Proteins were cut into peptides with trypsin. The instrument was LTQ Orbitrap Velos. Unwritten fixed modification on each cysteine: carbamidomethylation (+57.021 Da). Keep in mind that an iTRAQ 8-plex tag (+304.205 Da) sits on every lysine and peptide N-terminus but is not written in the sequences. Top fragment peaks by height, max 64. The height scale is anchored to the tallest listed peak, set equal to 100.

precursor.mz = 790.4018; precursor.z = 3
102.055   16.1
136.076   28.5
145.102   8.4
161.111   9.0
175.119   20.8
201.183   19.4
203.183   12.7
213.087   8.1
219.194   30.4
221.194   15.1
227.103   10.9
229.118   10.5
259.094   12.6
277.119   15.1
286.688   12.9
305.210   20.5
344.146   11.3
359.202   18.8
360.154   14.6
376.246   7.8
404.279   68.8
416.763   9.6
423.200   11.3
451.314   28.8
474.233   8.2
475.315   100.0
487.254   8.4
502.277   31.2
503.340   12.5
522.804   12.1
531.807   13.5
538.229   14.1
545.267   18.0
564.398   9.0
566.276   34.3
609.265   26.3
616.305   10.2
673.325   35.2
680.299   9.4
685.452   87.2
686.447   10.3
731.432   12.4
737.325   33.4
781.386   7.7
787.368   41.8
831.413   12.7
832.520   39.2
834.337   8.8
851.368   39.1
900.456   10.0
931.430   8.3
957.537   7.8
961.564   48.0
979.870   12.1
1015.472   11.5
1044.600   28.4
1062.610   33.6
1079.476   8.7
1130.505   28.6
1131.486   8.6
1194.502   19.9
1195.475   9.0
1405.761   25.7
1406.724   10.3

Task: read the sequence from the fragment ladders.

The precursor ion (m/z 790.4018, charge 3+) has a neutral mass of 2368.184 Da.

y ladder, read from the C-terminal end, beginning with water plus a proton (19.018):
y1 175.119: +156.101 = R
y3 423.200: +248.081 = a mass that would fit M(+15.99) + T
y4 538.229: +115.029 = D
y5 609.265: +71.036 = A
y6 680.299: +71.034 = A
y7 737.325: +57.026 = G
y8 851.368: +114.043 = N
y10 1079.476: +228.108 = a mass that would fit D + L/I, or E + V, or M + P
y11 1194.502: +115.026 = D
The last y ion falls 1174.69 short of MH+, which corresponds to a gap (residues unknown)

Take a proton (1.007) as the start and read the b series from the N-terminus:
b1 404.279: +403.272 = V with the terminal +304.21
b2 475.315: +71.036 = A
b4 685.452: +210.137 = a mass that would fit L/I + P
b5 832.520: +147.068 = F
b6 961.564: +129.044 = E
b7 1062.610: +101.046 = T
b(n) 1405.761: +343.151 = a gap (residues unknown)

The complement of y 1194.502 lies 113.09 from b 1062.610: L/I
The complement of y 1079.476 lies 115.04 from b 1405.761: D
The complement of y 851.368 lies 113.07 from b 1405.761: L/I

So far the sequence reads VA{210.137}FETLDDLNGAAD{248.081}R, with masses in place of the unread parts. L = Leu or Ile.

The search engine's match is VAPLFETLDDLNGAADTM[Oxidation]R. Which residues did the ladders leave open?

210.137: PL, 210.137 by calculation
248.081: TM[Oxidation], 248.083 by calculation
The peptide's calculated mass is 2368.189 Da.

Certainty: 99%
Peak labels:
102.055  imm E
175.119  y1
229.118  int LD
277.119  int FE
305.210  cleaved tag
344.146  int LDD
359.202  y3-CH4SO
360.154  y7-H2O 2+
404.279  b1
423.200  y3
474.233  y4-CH4SO
475.315  b2
487.254  int PLFE
538.229  y4
545.267  y5-CH4SO
609.265  y5
616.305  y6-CH4SO
673.325  y7-CH4SO
680.299  y6
685.452  b4
737.325  y7
787.368  y8-CH4SO
832.520  b5
834.337  y8-NH3
851.368  y8
900.456  y9-CH4SO
961.564  b6
1015.472  y10-CH4SO
1044.600  b7-H2O
1062.610  b7
1079.476  y10
1130.505  y11-CH4SO
1194.502  y11
1405.761  b10